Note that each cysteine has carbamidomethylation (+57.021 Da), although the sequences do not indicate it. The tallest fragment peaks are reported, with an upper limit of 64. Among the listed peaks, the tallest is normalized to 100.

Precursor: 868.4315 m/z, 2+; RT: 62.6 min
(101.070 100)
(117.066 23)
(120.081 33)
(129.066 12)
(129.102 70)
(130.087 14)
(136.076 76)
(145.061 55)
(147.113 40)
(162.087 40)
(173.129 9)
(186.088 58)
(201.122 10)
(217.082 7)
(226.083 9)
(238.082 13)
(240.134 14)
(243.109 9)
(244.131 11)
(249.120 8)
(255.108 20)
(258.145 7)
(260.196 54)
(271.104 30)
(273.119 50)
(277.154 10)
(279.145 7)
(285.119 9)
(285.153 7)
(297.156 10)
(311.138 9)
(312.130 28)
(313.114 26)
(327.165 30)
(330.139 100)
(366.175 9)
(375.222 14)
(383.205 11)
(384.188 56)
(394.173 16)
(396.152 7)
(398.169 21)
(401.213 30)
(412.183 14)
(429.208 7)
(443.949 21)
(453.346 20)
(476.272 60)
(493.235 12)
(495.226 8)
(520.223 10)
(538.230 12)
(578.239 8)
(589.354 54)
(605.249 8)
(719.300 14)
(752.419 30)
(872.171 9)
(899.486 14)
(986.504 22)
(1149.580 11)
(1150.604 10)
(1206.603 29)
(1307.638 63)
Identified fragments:
y1: 147.113
y2: 260.196
y3: 375.222
y4: 476.272
y5: 589.354
y6: 752.419
y7: 899.486
y8: 986.504
y9: 1149.580
y10: 1206.603
y11: 1307.638
b2: 145.061
b3: 273.119
b4: 330.139
b5: 429.208
y1-H2O: 129.102
y1-NH3: 130.087
b3-H2O: 255.108
b4-H2O: 312.130
b4-NH3: 313.114
b5-NH3: 412.183
a2: 117.066
a5: 401.213
internal-VT-CO: 173.129
internal-GQ: 186.088
internal-VT: 201.122
internal-TD: 217.082
internal-GVT-H2O: 240.134
internal-GQG: 243.109
internal-GVT: 258.145
internal-YL: 277.154
internal-QGV: 285.153
internal-FY: 311.138
internal-YSF: 398.169
imm(Q): 101.070
imm(F): 120.081
imm(Y): 136.076
Call: SGQGVTGYSFYLTDLK
Match confidence: 0.99
Alternatives: n/a
Modified residues: none; Formula: C79H118N18O26; Monoisotopic mass: 1734.8465 Da; Mass error: +1.1 ppm; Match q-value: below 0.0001; Neutral mass: 1734.848 Da

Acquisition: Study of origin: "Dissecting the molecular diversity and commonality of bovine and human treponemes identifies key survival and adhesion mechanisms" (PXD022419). Conditions of this sample: material: cell pellet. Enzyme used for proteolysis: trypsin. What were the spectra measured on? Q Exactive.